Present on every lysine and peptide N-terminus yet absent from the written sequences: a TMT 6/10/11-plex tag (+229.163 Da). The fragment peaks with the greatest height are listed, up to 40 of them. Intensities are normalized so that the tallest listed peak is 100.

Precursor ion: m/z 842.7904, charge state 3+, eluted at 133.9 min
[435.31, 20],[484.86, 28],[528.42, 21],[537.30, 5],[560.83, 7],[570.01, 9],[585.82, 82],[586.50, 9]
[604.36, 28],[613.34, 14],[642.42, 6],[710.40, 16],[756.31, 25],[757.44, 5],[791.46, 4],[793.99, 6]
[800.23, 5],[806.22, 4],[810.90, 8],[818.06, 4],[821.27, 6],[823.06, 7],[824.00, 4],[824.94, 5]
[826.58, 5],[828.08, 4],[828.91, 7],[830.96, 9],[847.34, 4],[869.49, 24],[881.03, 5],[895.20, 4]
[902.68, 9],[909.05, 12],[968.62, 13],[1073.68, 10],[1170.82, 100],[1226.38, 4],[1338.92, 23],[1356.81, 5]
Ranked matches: {"QVDAIIVSTSLPPEHPFYQR": "90%"}
Modifications: only the fixed ones
Elemental formula: C113[13C]4H181N28[15N]O33
Error: +0.5 ppm
Intensity explained: 73%
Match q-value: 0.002
Precursor neutral mass: 2525.349 Da
Annotated peaks: 435.31 [b6^2+] | 484.86 [b7^2+] | 528.42 [b8^2+ or y8-H2O^2+] | 537.30 [y8^2+] | 585.82 [y9^2+] | 613.34 [y4] | 642.42 [y10^2+] | 710.40 [y5] | 756.31 [b5] | 757.44 [b5 13C] | 847.34 [y6] | 869.49 [b6] | 909.05 [b15^2+] | 968.62 [b7] | 1073.68 [y8] | 1170.82 [y9] | 1338.92 [b11-H2O] | 1356.81 [b11]

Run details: Digestion enzyme: trypsin. Instrument: Orbitrap Fusion Lumos (fragmentation by CID). The fragment scans are low resolution (about ±0.5 m/z).